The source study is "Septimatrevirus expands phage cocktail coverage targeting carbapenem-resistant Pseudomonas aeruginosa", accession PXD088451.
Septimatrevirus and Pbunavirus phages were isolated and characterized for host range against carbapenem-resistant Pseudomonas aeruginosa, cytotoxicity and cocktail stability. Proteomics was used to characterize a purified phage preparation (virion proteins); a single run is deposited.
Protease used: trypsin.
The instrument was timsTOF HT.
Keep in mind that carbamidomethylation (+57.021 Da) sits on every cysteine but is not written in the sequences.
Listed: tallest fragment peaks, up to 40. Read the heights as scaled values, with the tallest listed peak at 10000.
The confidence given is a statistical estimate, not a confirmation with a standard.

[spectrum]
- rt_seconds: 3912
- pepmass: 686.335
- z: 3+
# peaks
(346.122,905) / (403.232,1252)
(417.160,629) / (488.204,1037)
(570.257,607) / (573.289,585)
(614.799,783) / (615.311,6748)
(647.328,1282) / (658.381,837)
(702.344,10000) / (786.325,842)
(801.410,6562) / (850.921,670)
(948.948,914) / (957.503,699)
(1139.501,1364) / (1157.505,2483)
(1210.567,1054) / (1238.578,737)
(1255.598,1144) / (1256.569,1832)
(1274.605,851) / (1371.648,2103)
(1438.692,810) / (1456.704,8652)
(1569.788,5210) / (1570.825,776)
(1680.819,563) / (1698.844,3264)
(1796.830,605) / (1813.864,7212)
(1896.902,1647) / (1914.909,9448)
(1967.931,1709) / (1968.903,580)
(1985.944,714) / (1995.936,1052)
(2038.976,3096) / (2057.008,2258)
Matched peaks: none
Top hit: unidentified